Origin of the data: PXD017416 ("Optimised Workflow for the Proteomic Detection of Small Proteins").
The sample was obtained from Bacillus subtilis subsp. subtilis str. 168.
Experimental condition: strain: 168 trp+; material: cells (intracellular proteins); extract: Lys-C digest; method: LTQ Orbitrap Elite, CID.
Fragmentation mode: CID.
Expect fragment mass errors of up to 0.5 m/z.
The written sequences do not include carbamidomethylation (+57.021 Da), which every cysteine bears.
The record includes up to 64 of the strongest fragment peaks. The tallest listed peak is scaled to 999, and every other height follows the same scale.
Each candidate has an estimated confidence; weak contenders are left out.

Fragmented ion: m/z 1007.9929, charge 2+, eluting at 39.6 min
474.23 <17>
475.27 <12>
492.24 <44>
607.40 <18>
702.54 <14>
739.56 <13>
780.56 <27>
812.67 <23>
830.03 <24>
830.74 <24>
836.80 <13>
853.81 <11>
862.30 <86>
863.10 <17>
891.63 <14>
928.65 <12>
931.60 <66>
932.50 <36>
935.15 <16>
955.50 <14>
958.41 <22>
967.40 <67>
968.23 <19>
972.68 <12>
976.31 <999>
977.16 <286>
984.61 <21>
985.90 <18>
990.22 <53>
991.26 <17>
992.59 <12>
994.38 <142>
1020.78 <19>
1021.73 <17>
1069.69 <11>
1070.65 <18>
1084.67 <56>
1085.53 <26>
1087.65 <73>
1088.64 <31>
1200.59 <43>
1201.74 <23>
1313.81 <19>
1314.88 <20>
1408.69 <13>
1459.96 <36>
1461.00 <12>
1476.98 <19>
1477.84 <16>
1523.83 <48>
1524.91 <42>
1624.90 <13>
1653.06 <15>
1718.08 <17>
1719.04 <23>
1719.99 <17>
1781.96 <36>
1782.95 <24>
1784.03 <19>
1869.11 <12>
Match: YEVM[Oxidation]YIIRPNIDEESK, probability 99%
Molecular formula: C89H139N21O30S
Error: -0.2 ppm
Backbone bonds with an ion: 8 of 15
From protein: Small ribosomal subunit protein bS6 (rpsF, P21468)
Protein's organism: Bacillus subtilis
Precursor neutral mass: 2013.971 Da
Peak assignments: 492.24 (y4), 607.40 (y5), 812.67 (y13++), 862.30 (y14++), 931.60 (y8), 932.50 (y8 isotope), 1084.67 (b8), 1085.53 (b8 isotope), 1087.65 (y9), 1088.64 (y9 isotope), 1200.59 (y10), 1201.74 (y10 isotope), 1459.96 (y12-NH3), 1461.00 (y12-NH3 isotope), 1523.83 (b12), 1524.91 (b12 isotope), 1781.96 (b14), 1782.95 (b14 isotope)